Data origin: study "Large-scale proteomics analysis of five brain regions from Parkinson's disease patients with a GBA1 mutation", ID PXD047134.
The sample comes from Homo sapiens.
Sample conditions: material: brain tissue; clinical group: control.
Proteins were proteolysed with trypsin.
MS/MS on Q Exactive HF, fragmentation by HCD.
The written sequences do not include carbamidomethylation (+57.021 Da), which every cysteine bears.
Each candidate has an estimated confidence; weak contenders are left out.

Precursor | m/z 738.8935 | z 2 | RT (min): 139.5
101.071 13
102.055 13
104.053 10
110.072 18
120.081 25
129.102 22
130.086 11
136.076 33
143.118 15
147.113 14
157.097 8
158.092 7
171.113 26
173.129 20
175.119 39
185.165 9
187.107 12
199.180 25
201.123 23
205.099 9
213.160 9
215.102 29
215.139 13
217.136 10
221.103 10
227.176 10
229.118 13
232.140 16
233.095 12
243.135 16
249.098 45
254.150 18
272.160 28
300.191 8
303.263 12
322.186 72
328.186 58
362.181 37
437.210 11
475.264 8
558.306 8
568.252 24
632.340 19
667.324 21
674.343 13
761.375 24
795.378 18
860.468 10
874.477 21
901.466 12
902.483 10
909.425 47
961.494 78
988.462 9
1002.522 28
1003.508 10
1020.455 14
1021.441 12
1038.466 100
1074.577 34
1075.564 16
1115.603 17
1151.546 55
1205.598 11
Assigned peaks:
175.119 → y1
632.340 → y5
761.375 → y6
961.494 → y8
1074.577 → y9
171.113 → b2
272.160 → b3
158.092 → y1-NH3
254.150 → b3-H2O
143.118 → a2
101.071 → immonium Q
102.055 → immonium E
104.053 → immonium M
Leading candidate: VATMLSLESELQR
Probability correct: 0.90
Error: +4.8 ppm
Explained intensity: 23%
Cleavages seen: 7 of 12